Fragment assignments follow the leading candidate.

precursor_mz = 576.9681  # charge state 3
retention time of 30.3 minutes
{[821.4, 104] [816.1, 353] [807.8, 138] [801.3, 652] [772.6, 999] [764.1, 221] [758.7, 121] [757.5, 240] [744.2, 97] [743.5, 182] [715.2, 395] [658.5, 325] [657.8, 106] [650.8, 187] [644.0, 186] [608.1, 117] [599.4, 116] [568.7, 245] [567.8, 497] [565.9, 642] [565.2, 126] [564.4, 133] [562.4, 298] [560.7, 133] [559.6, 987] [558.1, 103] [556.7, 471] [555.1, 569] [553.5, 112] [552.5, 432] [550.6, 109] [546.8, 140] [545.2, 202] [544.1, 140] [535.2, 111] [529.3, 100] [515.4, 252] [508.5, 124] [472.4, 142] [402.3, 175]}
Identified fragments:
| m/z | ion |
|---|---|
| 402.3 | y3+ |
| 515.4 | y4+ |
| 529.3 | y8++ |
| 544.1 | b9++ |
| 608.1 | b10++ |
| 650.8 | y10++ |
| 715.2 | y11++ |
| 743.5 | y12++ |
| 757.5 | y6+ |
| 758.7 | y6+ isotope |
| 801.3 | y13++ |
Plausible peptides:
- KDGEEIDK(cam)NQINIR (prob. 45%)
- KDGEEID(cam)KNQINIR (prob. 10%)
- K(cam)DGEEIDKNQINIR (prob. 5%)

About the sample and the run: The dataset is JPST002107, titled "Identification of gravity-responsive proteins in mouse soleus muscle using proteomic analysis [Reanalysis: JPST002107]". In terms of species, the sample is from Mus musculus. The digest was prepared with trypsin. Fragmentation by CID; spectra measured on LTQ Orbitrap Elite. Fragment tolerance: 0.5 m/z.